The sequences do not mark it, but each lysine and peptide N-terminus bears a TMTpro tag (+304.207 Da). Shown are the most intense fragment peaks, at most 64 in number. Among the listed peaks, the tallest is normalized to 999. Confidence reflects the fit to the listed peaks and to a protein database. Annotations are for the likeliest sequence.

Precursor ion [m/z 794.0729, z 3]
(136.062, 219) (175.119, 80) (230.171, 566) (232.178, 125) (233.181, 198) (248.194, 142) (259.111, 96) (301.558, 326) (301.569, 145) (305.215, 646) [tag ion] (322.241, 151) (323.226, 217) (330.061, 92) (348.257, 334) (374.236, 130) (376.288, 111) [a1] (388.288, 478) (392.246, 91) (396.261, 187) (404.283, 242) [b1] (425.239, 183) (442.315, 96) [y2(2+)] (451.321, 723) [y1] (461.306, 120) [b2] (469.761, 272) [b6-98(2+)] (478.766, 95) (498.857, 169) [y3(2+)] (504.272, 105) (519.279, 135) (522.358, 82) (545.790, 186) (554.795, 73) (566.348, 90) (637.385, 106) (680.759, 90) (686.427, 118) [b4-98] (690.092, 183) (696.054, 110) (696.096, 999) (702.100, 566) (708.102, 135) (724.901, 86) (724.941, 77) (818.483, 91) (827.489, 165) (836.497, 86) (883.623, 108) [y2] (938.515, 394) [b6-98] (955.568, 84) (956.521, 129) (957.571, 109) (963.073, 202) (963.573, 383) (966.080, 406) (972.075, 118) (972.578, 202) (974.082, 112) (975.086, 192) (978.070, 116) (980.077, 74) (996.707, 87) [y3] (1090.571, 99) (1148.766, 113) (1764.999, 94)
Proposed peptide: VGS[Phospho]RHDS[Phospho]T[Phospho]LKK
Confidence in the match: 90%
Mods: phosphorylation on S3, phosphorylation on S7 and phosphorylation on T8 | Formula: C75[13C]21H168N21[15N]6O35P3 | Calculated monoisotopic mass: 2379.1936 Da | Mass error: +1.4 ppm | Matched intensity: 24% | Bond coverage: 5 of 10 | Residues whose order the peaks leave open: S3-T8

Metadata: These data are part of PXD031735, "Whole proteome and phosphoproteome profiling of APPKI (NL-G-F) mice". Organism(s): Mus musculus. Recorded for this sample: material: brain. Peptides were produced with trypsin as the protease. Fragmentation by HCD; spectra measured on Q Exactive HF.